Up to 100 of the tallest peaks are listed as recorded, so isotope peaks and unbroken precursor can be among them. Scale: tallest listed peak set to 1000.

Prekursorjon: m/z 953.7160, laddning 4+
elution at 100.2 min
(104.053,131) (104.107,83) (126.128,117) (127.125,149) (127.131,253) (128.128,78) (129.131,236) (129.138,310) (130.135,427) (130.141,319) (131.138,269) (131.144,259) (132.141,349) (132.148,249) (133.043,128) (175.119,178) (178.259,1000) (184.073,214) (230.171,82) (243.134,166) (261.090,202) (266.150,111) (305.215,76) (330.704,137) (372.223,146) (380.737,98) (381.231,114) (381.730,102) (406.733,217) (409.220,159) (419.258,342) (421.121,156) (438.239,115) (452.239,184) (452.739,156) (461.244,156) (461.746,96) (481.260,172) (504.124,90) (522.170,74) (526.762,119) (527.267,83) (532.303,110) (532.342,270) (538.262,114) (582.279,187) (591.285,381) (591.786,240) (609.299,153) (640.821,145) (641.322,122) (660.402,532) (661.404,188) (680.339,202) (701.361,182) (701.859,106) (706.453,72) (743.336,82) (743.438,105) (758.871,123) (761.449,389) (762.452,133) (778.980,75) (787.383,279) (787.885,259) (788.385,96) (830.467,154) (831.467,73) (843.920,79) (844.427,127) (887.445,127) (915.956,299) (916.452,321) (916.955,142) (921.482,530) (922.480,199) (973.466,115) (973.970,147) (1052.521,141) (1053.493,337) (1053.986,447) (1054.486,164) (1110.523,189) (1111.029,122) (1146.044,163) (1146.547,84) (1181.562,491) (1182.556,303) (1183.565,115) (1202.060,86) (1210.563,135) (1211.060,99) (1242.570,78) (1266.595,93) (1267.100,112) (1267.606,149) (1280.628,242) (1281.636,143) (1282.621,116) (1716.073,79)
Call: (+304.21)-NLQTC(+57.02)MEVLEALC(+57.02)DGSLGDC(+57.02)K(+304.21)EAAEAYR
Probability: 99%
Competing matches: n/a
Modified residues: a TMTpro tag on the N-terminus, carbamidomethylation on C5, carbamidomethylation on C13, carbamidomethylation on C20 and a TMTpro tag on K21 | Chemical formula: C146[13C]14H261N39[15N]4O55S4 | Share of listed intensity explained: 69% | Backbone bonds with an ion: 21 of 27 | Protein's organism: Mus musculus | Observed mass: 3810.835 Da
Annotation: 175.119 y1 | 409.220 y3 | 538.262 y4 | 609.299 y5 | 680.339 y6 | 701.361 y9++ | 758.871 y10++ | 787.383 y11++ | 843.920 y12++ | 887.445 y13++ | 915.956 y14++ | 973.466 y15++ | 1053.493 y16++ | 1266.595 y20++ | 419.258 b1 | 532.342 b2 | 660.402 b3 | 761.449 b4 | 921.482 b5 | 1052.521 b6 | 1181.562 b7 | 1280.628 b8 | 591.285 y5-H2O | 743.438 b4-H2O | 243.134 int. LE | 261.090 int. ME | 421.121 int. C(+57.02)ME | 522.170 int. TC(+57.02)ME | 104.053 immonium M | 133.043 immonium C(cam) | 305.215 whole tag | 126.128 tag reporter | 127.125 tag reporter | 127.131 tag reporter | 128.128 tag reporter | 129.131 tag reporter | 129.138 tag reporter | 130.135 tag reporter | 130.141 tag reporter | 131.138 tag reporter | 131.144 tag reporter | 132.141 tag reporter | 132.148 tag reporter | 661.404 b3 13C | 701.859 y9++ 13C | 762.452 b4 13C | 787.885 y11++ 13C | 788.385 y11++ 13C2 | 844.427 y12++ 13C | 916.452 y14++ 13C | 916.955 y14++ 13C2 | 922.480 b5 13C | 973.970 y15++ 13C | 1053.986 y16++ 13C | 1054.486 y16++ 13C2 | 1182.556 b7 13C | 1183.565 b7 13C2 | 1267.100 y20++ 13C | 1267.606 y20++ 13C2 | 1281.636 b8 13C

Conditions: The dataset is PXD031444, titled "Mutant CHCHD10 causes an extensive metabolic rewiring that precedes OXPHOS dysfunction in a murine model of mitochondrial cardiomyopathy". Sample: Mus musculus. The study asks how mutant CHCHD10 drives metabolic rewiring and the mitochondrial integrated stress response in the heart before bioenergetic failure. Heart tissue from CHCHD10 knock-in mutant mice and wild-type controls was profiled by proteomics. Experimental condition: material: heart. The proteins had been digested by trypsin. Peptides were fragmented with HCD and the spectra were recorded on Orbitrap Fusion Lumos.